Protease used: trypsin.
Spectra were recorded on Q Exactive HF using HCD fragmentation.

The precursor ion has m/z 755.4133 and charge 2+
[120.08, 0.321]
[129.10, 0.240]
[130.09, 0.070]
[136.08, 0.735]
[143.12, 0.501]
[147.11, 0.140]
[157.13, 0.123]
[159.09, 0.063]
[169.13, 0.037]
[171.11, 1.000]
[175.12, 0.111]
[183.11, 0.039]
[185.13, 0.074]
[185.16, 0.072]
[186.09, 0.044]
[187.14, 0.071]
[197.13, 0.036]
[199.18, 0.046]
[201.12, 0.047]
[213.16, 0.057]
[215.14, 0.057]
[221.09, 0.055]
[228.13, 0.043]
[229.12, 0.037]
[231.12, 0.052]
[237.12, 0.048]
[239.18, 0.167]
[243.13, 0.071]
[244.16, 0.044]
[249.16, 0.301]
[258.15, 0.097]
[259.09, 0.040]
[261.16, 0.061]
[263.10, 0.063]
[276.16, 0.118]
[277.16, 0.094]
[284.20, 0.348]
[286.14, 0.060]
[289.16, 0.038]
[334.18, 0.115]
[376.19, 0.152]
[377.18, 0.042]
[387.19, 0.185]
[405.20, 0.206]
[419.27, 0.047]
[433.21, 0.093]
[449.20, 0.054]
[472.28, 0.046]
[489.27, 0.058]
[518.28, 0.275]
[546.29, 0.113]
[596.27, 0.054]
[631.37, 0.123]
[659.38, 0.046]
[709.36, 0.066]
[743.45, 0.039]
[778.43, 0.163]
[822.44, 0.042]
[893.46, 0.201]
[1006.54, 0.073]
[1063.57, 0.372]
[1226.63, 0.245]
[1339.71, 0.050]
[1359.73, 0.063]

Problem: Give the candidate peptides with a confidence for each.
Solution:
1. VALYGIDFLIEEK (confidence 0.99)

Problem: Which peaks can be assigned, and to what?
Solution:
171.11,b2
136.08,imm. Y
143.12,a2
1063.57,y9
284.20,b3
120.08,imm. F
249.16,int(LY-CO)
518.28,y4
1226.63,y10
129.10,y1-H2O
405.20,y3
893.46,y7
387.19,y3-H2O
778.43,y6
376.19,int(IDF)
147.11,y1
631.37,y5
157.13,int(AL-CO)
276.16,y2
334.18,int(LYG)
258.15,y2-H2O
277.16,int(LY)
433.21,int(GIDF)
185.13,int(AL)
1006.54,y8
243.13,int(IE)
130.09,y1-NH3
263.10,int(DF)
261.16,int(FL)
286.14,int(GID)
489.27,int(IDFL)
215.14,int(IE-CO)
221.09,int(YG)
449.20,int(YGID)
1339.71,y11
201.12,int(ID-CO)
259.09,int(EE)
229.12,int(ID)

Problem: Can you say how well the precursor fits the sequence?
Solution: By calculation the m/z is 755.4136, which means an error of -0.4 ppm.

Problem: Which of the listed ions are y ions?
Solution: y1, y2, y3, y4, y5, y6, y7, y8, y9, y10 and y11.

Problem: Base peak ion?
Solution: That's b2 at m/z 171.11, in other words the first 2 residues (VA), charge 1+.